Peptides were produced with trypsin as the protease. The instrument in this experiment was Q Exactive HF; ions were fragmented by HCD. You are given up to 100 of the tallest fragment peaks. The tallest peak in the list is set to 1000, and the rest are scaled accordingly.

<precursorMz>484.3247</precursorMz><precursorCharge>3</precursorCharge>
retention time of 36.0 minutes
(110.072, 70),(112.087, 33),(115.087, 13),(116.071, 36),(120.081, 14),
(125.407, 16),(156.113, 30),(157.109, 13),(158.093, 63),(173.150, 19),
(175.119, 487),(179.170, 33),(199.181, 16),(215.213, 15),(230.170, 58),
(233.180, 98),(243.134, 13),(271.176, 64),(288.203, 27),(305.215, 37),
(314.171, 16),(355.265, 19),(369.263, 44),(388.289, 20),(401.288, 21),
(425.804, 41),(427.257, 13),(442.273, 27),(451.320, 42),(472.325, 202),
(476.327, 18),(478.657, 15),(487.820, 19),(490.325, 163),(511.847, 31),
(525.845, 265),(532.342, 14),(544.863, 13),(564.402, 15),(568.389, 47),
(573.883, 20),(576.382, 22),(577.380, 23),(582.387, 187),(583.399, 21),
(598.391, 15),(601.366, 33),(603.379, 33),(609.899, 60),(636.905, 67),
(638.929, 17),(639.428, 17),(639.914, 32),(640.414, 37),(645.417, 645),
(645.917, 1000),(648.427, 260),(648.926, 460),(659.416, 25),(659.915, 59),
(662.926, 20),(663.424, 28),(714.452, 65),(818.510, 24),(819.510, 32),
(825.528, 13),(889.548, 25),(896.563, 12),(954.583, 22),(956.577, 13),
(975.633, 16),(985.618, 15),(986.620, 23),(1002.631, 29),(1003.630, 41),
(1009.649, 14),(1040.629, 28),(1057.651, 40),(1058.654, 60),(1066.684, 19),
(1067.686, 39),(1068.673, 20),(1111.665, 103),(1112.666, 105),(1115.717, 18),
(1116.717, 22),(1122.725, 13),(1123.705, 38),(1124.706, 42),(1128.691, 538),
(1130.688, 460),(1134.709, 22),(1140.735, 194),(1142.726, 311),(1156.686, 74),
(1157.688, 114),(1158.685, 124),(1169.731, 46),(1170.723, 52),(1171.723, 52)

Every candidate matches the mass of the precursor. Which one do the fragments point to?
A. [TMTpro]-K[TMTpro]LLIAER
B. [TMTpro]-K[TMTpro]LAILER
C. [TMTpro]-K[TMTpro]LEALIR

Pick C, [TMTpro]-K[TMTpro]LEALIR.

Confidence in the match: 0.99
Fragment annotation: y1 at 175.119, b4 2+ at 525.845, y4 at 472.325, b5 2+ at 582.387, b3 2+ at 490.325, y6 at 714.452, y2-NH3 at 271.176, y1-NH3 at 158.093, b1 2+ at 369.263, b2 2+ at 425.804, cleaved tag at 305.215, Imm-R-NH3 at 112.087, y5 at 601.366, y2 at 288.203, y3 at 401.288, b6 2+ isotope at 639.428, b6 2+ at 638.929, int. LEA at 314.171, y1-H2O at 157.109, int. LEAL at 427.257